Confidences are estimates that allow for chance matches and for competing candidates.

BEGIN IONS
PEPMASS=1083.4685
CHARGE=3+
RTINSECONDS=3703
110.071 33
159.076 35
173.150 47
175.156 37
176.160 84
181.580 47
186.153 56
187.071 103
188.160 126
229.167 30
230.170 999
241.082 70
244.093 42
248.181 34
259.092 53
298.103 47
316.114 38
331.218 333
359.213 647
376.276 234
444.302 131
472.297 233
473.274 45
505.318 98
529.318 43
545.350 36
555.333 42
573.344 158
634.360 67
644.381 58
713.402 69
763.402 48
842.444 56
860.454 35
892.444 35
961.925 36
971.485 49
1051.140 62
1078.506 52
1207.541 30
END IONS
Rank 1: [+229.1629]-EITAS[+79.9663]EEEEGEGEGEREGEEEEEK[+229.1629]
Estimated confidence: 99%
Elemental formula: C122[13C]8H205N30[15N]2O62P | Mass error: +0.6 ppm | Order not shown by the fragments: S5-R16, G18-E19
Identified fragments: [(376.276, "y1 +K[+229.1629]"), (505.318, "y2 +E"), (634.360, "y3 +E"), (763.402, "y4 +E"), (892.444, "y5 +E"), (1078.506, "y7 +GE"), (1207.541, "y8 +E"), (359.213, "b1 +[+229.1629]-E"), (472.297, "b2 +I"), (573.344, "b3 +T"), (644.381, "b4 +A"), (555.333, "b3-H2O"), (713.402, "b5-H3PO4"), (842.444, "b6-H3PO4"), (971.485, "b7-H3PO4"), (331.218, "a1"), (444.302, "a2"), (545.350, "a3"), (159.076, "internal EG-CO"), (187.071, "internal EG"), (241.082, "internal EE-H2O"), (244.093, "internal GEG"), (259.092, "internal EE"), (298.103, "internal EEG-H2O"), (316.114, "internal EEG"), (230.170, "tag ion")]

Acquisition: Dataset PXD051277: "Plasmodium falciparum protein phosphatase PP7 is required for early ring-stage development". Sample: Plasmodium falciparum 3D7. Conditions of this sample: strain: 3D7 DiCre PP7-HA:loxP; material: schizonts (saponin-lysed parasite pellet); medium: RPMI 1640 with Albumax II in human erythrocytes; extract: SMOAC phosphopeptide enrichment, basic reversed-phase fractionation; tmt channels: vehicle (DMSO) vs rapamycin-induced PP7 disruption, 5 each; fraction: fraction 4. Protein cleavage by trypsin. Instrument: Orbitrap Eclipse (fragmentation by HCD).